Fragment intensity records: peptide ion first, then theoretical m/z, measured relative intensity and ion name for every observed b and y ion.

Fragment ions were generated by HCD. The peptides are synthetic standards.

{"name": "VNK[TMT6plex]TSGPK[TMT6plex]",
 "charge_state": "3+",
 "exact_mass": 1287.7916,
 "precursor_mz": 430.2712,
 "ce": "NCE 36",
 "mz": [214.119,237.168,265.679,286.192,376.276,473.328,530.350,538.347,571.377,595.369,617.382,672.424,718.430,759.456,816.478],
 "intensity": [230,500,50,150,830,860,1000,330,160,280,600,30,170,30,30],
 "label": ["b(2)","y(2)++","y(3)++","b(3)++","y(1)","y(2)","y(3)","y(6)++","b(3)","y(7)++","y(4)","b(4)","y(5)","b(5)","b(6)"]}

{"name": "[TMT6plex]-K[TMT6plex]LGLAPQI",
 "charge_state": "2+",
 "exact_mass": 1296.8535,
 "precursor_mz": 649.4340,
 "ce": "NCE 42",
 "mz": [132.102,260.160,357.213,428.250,435.812,471.331,519.857,583.887,587.428,700.512,757.534,870.618,941.655],
 "intensity": [20,130,400,20,1000,820,50,90,290,130,450,430,230],
 "label": ["y(1)","y(2)","y(3)","y(4)","b(4)++","b(5)++","b(6)++","b(7)++","b(1)","b(2)","b(3)","b(4)","b(5)"]}

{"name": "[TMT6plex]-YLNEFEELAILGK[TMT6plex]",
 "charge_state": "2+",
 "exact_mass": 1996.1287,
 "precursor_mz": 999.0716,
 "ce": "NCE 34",
 "mz": [376.276,393.234,433.297,506.318,546.381,620.361,659.465,730.502,749.403,843.586,896.472,972.629,1025.514,1154.557,1248.740,1267.641,1338.678,1451.762],
 "intensity": [500,580,690,430,1000,140,240,310,450,290,290,210,330,480,160,190,510,360],
 "label": ["y(1)","b(1)","y(2)","b(2)","y(3)","b(3)","y(4)","y(5)","b(4)","y(6)","b(5)","y(7)","b(6)","b(7)","y(9)","b(8)","b(9)","b(10)"]}

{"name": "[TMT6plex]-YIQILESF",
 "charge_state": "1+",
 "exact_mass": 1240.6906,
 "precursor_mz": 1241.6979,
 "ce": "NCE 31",
 "mz": [393.234,506.318,634.376,747.460,860.544,989.587,1076.619],
 "intensity": [360,350,1000,660,470,450,140],
 "label": ["b(1)","b(2)","b(3)","b(4)","b(5)","b(6)","b(7)"]}

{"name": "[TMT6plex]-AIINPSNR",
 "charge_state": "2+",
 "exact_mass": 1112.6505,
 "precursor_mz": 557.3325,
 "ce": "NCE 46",
 "mz": [175.119,289.162,301.207,376.194,414.291,473.247,527.375,587.290,641.418,700.374,813.458],
 "intensity": [670,90,850,30,1000,280,570,110,610,120,100],
 "label": ["y(1)","y(2)","b(1)","y(3)","b(2)","y(4)","b(3)","y(5)","b(4)","y(6)","y(7)"]}

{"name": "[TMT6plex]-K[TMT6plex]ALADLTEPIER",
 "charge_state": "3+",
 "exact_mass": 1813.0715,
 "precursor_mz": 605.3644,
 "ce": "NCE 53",
 "mz": [175.119,294.218,304.162,322.174,329.736,386.278,417.246,421.797,479.310,514.298,535.852,587.428,643.341,658.465,744.389,771.549,842.586,857.473,957.613],
 "intensity": [670,240,90,20,200,190,30,120,1000,320,50,90,20,40,20,10,10,60,50],
 "label": ["y(1)","b(1)++","y(2)","y(5)++","b(2)++","b(3)++","y(3)","b(4)++","b(5)++","y(4)","b(6)++","b(1)","y(5)","b(2)","y(6)","b(3)","b(4)","y(7)","b(5)"]}

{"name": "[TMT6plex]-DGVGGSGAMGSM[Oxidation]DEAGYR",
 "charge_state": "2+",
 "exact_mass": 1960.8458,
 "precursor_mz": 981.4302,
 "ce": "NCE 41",
 "mz": [175.119,338.182,345.197,395.204,402.219,466.241,501.287,558.308,595.283,615.330,702.362,710.310,759.383,830.421,961.461,1018.482,1105.515],
 "intensity": [440,60,630,80,650,530,370,200,1000,150,170,90,260,350,100,40,50],
 "label": ["y(1)","y(2)","b(1)","y(3)","b(2)","y(4)","b(3)","b(4)","y(5)","b(5)","b(6)","y(6)","b(7)","b(8)","b(9)","b(10)","b(11)"]}

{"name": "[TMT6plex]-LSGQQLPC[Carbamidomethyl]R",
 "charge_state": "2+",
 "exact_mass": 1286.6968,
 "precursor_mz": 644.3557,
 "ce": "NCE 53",
 "mz": [175.119,335.150,343.254,430.286,432.202,487.308,545.286,615.366,673.345,743.425,858.425,945.457],
 "intensity": [1000,90,720,500,400,690,70,610,20,130,20,30],
 "label": ["y(1)","y(2)","b(1)","b(2)","y(3)","b(3)","y(4)","b(4)","y(5)","b(5)","y(7)","y(8)"]}

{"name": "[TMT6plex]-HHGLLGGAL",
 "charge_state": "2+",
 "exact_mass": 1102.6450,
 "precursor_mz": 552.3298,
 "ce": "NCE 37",
 "mz": [132.102,203.139,317.182,337.700,367.229,394.242,422.753,430.266,451.264,486.782,504.288,561.310,674.394,787.478,844.499,901.521,972.558],
 "intensity": [108,92,31,1000,262,200,262,15,508,77,139,231,185,46,31,31,15],
 "label": ["y(1)","y(2)","y(4)","b(4)++","b(1)","b(5)++","b(6)++","y(5)","b(7)++","b(8)++","b(2)","b(3)","b(4)","b(5)","b(6)","b(7)","b(8)"]}

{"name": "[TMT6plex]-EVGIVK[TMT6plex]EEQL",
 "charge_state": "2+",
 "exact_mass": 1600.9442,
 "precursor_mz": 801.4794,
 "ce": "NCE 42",
 "mz": [359.213,458.281,515.303,542.860,572.842,607.381,628.387,671.903,727.455,735.932,875.504,974.572,1144.677,1243.746],
 "intensity": [1000,290,720,130,40,180,700,220,360,60,220,120,100,90],
 "label": ["b(1)","b(2)","b(3)","b(6)++","y(8)++","b(7)++","b(4)","b(8)++","b(5)","b(9)++","y(5)","y(6)","y(8)","y(9)"]}

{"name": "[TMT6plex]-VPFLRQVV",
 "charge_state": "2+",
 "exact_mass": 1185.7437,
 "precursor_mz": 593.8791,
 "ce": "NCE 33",
 "mz": [118.086,217.155,329.239,345.213,421.776,429.763,485.805,501.314,535.340,573.360,614.398,686.444,761.467,842.545,858.520],
 "intensity": [20,30,1000,10,240,40,100,20,180,110,10,80,20,10,990],
 "label": ["y(1)","y(2)","b(1)","y(3)","b(5)++","y(7)++","b(6)++","y(4)","b(7)++","b(3)","y(5)","b(4)","y(6)","b(5)","y(7)"]}

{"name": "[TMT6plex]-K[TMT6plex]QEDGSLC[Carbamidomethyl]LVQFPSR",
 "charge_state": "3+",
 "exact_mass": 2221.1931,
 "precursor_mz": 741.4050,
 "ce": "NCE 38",
 "mz": [175.119,262.151,294.218,358.247,359.204,422.768,480.282,506.272,508.792,552.308,587.428,608.851,634.331,688.866,715.487,733.399,745.408,794.942,844.529,846.483,858.971,932.506,959.556,1006.514,1016.578,1024.548,1103.610,1119.598,1206.630,1216.694,1263.651,1376.724,1378.678,1489.808,1507.721,1635.780],
 "intensity": [340,40,100,100,360,180,1000,250,180,470,60,300,280,670,20,290,310,130,10,150,70,20,50,180,30,60,40,50,30,30,240,10,40,10,20,10],
 "label": ["y(1)","y(2)","b(1)++","b(2)++","y(3)","b(3)++","b(4)++","y(4)","b(5)++","b(6)++","b(1)","b(7)++","y(5)","b(8)++","b(2)","y(6)","b(9)++","b(10)++","b(3)","y(7)","b(11)++","b(12)++","b(4)","y(8)","b(5)","b(14)++","b(6)","y(9)","y(10)","b(7)","y(11)","b(8)","y(12)","b(9)","y(13)","y(14)"]}